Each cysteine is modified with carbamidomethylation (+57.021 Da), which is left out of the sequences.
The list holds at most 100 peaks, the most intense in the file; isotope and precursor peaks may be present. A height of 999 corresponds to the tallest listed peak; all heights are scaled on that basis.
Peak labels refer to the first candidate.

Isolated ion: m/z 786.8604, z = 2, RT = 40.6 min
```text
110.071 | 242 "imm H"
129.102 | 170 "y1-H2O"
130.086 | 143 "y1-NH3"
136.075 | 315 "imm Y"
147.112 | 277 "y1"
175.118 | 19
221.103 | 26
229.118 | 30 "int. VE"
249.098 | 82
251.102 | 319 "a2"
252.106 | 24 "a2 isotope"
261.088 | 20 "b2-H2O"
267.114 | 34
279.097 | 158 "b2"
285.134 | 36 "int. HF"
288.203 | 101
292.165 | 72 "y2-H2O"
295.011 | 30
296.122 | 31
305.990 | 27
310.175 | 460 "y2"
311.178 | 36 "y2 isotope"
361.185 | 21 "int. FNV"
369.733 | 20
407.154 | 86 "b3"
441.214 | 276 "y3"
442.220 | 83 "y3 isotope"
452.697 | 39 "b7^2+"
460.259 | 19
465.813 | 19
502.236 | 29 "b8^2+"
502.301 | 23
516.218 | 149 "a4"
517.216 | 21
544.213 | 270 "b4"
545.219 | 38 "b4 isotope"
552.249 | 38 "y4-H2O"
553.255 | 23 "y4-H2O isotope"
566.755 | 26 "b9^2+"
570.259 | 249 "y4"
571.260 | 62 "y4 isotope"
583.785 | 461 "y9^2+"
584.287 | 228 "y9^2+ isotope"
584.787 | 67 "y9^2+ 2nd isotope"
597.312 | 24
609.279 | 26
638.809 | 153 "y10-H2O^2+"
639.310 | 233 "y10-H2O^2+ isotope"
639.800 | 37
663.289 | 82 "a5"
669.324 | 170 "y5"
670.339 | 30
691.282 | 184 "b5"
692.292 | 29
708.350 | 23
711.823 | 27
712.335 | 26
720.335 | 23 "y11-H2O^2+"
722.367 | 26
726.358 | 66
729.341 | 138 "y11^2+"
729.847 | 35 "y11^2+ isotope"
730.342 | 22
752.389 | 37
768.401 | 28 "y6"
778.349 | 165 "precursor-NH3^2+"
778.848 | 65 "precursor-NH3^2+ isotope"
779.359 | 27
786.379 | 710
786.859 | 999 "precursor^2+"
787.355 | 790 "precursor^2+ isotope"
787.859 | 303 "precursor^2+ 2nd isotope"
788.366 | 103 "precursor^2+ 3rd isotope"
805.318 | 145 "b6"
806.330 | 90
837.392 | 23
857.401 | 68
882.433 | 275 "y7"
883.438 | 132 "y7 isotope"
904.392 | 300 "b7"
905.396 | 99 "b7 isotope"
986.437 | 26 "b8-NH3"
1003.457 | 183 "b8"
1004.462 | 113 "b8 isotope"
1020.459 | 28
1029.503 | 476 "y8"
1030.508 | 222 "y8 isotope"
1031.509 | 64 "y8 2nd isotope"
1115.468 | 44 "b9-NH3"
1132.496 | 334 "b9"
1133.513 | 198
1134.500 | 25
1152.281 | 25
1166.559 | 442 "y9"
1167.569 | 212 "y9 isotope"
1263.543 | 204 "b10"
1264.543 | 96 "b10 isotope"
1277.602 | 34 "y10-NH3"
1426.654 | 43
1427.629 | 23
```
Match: DYQHFNVVEMYK
How sure: secure
Modified residues: none; Elemental formula: C72H101N17O21S; Monoisotopic mass: 1571.7079 Da; Precursor error: -1.0 ppm; Explained intensity: 84%; Species: Homo sapiens; Observed mass: 1571.706 Da

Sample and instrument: The sample analysed here came from Homo sapiens. Enzyme used for proteolysis: trypsin. MS/MS fragmentation: HCD.